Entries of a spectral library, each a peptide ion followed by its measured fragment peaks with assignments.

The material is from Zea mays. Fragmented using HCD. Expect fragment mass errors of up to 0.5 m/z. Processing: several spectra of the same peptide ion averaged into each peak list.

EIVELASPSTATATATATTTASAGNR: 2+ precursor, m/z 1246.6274
215.14,109 "a2"
229.14,251
243.19,266 "b2"
314.34,150 "a3"
324.28,178 "b3-H2O"
342.24,341 "b3"
346.29,99 "y3"
383.31,105
401.35,137
413.29,128
425.28,112
426.24,93
443.41,98 "a4"
453.31,186 "b4-H2O"
471.44,310 "b4"
472.33,150
504.29,143 "y5"
514.33,97
539.43,96
542.39,184
556.38,167 "a5"
566.48,131 "b5-H2O"
575.38,123 "y6"
584.48,192 "b5"
629.44,125
630.52,97
655.46,242 "b6"
676.50,134 "y7"
677.40,94
724.54,110 "b7-H2O or y16-H2O^2+"
742.43,101 "b7"
777.50,120 "y8"
859.19,93
878.58,192 "y9"
879.62,95 "y9 M+1"
895.52,111
910.78,101
949.57,190 "y10"
1050.62,309 "y11"
1051.61,130 "y11 M+1"
1121.64,244 "y12"
1122.62,155 "y12 M+1"
1148.77,99
1191.81,142
1222.69,347 "y13"
1223.78,195 "y13 M+1"
1292.69,107
1293.79,249 "y14"
1294.82,215 "y14 M+1"
1394.80,325 "y15"
1395.82,221 "y15 M+1"
1465.79,195 "y16"
1466.89,144 "y16 M+1"
1566.89,115 "y17"
1653.96,108 "y18"
1732.98,104 "y19-H2O"
1734.04,101 "y19-H2O M+1"
1750.90,999 "y19"
1751.91,766 "y19 M+1"
1752.95,313
1837.98,372 "y20"
1838.95,300 "y20 M+1"
1908.78,105
1909.92,167
Estimated confidence: 99%